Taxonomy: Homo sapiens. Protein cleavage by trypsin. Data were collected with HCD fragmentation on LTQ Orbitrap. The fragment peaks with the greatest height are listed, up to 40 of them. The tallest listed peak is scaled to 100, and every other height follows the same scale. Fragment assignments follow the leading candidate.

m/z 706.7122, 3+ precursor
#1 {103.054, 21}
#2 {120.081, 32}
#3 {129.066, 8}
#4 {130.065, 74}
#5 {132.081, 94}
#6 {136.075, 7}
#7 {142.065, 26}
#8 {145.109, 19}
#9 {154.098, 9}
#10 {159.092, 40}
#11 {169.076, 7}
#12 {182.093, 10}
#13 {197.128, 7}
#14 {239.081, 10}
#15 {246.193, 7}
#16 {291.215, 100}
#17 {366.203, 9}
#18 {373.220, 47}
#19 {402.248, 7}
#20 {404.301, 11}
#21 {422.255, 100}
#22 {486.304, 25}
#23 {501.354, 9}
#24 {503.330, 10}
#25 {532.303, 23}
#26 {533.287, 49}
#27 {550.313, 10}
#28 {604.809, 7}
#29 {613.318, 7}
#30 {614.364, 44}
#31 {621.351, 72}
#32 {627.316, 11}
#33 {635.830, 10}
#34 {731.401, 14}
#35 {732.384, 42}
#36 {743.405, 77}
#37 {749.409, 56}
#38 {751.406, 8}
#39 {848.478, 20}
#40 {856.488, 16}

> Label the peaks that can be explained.
422.26 -> y2, 291.22 -> y1, 743.41 -> b5, 621.35 -> y4, 749.41 -> y5, 533.29 -> y3-NH3, 373.22 -> b2, 614.36 -> b4, 732.38 -> y5-NH3, 159.09 -> immonium W, 486.30 -> b3, 532.30 -> y3-H2O, 848.48 -> y6, 145.11 -> cleaved tag, 856.49 -> b6, 550.31 -> y3

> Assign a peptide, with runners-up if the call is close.
(+144.10)-LDLQEINNWVQAQMK(+144.10) (prob. 0.99)

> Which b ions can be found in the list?
b2, b3, b4, b5 and b6.

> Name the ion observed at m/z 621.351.
The m/z 621.351 peak is y4, meaning the last 4 residues (AQMK), charge 1+.

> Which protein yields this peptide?
Pigment epithelium-derived factor (SERPINF1, P36955), residues 175 to 189.

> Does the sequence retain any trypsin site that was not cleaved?
No.